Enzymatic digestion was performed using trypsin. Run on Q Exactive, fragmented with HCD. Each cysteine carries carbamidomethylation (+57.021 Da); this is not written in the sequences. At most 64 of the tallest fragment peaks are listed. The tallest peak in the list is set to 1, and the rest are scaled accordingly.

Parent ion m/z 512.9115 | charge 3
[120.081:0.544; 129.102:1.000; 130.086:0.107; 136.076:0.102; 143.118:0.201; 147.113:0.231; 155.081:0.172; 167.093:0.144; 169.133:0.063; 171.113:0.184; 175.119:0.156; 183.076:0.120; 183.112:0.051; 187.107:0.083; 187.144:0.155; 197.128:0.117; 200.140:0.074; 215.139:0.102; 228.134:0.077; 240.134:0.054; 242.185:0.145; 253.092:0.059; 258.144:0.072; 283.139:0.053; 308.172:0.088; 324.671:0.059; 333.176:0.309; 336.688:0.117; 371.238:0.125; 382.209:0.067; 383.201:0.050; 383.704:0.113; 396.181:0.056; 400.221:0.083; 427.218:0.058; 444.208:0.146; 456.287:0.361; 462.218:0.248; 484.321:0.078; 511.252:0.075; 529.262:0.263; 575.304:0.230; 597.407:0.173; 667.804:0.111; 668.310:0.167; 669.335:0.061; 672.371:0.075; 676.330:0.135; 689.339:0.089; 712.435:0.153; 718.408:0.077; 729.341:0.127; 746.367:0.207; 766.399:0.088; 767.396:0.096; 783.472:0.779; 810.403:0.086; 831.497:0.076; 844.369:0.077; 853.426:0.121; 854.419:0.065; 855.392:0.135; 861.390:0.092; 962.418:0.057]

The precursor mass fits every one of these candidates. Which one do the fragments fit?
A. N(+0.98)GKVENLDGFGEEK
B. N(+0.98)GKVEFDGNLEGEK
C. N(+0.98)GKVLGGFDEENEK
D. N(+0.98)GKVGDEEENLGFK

B, which is N(+0.98)GKVEFDGNLEGEK. Count of matched b and y ions: 4 for A, 13 for B, 2 for C and 2 for D.

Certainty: almost certain, 98%
Annotated peaks: 120.081 -> F immonium, 129.102 -> y1-H2O, 130.086 -> y1-NH3, 147.113 -> y1, 167.093 -> y3^2+, 258.144 -> y2-H2O, 283.139 -> b3-H2O, 333.176 -> y3, 382.209 -> b4-H2O, 396.181 -> b7^2+, 400.221 -> b4, 444.208 -> y4-H2O, 462.218 -> y4, 511.252 -> b5-H2O, 529.262 -> b5, 575.304 -> y5, 676.330 -> b6, 689.339 -> y6, 729.341 -> y7-NH3, 746.367 -> y7, 844.369 -> y8-NH3, 861.390 -> y8, 962.418 -> b9